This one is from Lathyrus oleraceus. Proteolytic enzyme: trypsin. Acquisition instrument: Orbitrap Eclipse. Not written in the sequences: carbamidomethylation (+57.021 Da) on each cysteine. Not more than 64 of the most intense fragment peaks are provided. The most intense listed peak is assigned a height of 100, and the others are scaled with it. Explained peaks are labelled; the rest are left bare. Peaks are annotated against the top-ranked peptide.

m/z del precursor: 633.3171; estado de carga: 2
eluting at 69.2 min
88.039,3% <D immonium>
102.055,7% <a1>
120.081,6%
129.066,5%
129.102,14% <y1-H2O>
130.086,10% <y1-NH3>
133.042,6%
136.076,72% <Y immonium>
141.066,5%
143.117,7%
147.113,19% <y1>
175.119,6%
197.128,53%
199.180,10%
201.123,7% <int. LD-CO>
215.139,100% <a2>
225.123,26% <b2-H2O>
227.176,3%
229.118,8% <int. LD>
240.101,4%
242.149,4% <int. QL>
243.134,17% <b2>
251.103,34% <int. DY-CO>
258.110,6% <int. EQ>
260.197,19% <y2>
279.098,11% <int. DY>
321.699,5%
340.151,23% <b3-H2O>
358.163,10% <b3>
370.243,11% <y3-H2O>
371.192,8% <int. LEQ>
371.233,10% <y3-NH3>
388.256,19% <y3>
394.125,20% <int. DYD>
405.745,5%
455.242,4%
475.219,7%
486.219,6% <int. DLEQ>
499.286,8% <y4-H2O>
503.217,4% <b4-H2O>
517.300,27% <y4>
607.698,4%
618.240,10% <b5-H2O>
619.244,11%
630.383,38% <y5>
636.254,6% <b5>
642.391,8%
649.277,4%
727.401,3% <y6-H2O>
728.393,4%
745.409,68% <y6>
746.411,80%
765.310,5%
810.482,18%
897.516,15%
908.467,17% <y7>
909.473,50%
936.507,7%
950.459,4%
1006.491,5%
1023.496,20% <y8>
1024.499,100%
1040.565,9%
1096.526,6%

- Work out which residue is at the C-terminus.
  Residue: lysine (K).

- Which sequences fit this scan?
  1. ELDYDLEQLK, almost certain

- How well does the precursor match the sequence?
  The m/z calculates to 633.3166, so the error is +0.7 ppm.

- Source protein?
  Carbamoyl phosphate synthase arginine-specific large chain, chloroplastic (KIW84_057661, A0A9D5AP59, Pisum sativum), residues 493 to 502.

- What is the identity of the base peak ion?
  mz=215.139; ion=a2; description=the first 2 residues (EL), charge 1+, minus CO

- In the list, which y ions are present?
  y1, y2, y3, y4, y5, y6, y7 and y8.